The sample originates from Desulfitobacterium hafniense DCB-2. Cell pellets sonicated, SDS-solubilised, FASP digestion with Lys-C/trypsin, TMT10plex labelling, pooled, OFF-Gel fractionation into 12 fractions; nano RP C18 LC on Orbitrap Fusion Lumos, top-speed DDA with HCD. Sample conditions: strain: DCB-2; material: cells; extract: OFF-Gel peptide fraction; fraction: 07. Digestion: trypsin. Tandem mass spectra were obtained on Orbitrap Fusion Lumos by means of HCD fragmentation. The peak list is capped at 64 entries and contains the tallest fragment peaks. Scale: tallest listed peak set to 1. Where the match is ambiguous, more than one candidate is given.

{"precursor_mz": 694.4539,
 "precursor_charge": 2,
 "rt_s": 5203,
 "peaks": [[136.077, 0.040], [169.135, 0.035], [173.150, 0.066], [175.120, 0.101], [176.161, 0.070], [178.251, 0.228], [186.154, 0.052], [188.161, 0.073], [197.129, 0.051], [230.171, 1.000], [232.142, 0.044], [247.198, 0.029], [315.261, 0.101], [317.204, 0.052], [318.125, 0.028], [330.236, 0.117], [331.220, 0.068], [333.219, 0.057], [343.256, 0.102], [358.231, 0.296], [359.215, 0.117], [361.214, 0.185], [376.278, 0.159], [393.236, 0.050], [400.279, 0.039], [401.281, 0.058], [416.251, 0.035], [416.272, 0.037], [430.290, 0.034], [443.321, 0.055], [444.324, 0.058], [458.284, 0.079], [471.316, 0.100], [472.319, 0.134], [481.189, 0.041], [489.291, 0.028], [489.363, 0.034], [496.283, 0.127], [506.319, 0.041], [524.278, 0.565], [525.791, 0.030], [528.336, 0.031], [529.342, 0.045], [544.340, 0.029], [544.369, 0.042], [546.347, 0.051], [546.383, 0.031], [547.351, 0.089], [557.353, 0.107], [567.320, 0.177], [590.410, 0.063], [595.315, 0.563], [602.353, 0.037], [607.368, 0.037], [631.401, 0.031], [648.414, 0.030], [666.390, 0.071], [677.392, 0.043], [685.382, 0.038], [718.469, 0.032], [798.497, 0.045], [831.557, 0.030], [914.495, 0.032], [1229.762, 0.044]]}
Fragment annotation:
376.278,y1
489.363,y2
590.410,y3
718.469,y4
831.557,y5
359.215,b1
458.284,b2
557.353,b3
798.497,b5
331.220,a1
430.290,a2
230.171,intact tag
Top candidate: [TMT6plex]-EVVLQTIK[TMT6plex] - 0.90
Modified residues: a TMT 6/10/11-plex tag on the N-terminus and a TMT 6/10/11-plex tag on K8
Elemental formula: C58[13C]8H116N12[15N]2O17
Theoretical neutral mass: 1386.8852 Da
Error: +5.8 ppm
Explained intensity: 28%
Bond coverage: 7 of 7
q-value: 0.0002
Source protein: DegV family protein (Dhaf_2385, B8FTI0)
Position in protein: 147-154
Taxon: Desulfitobacterium hafniense
Observed mass: 1386.893 Da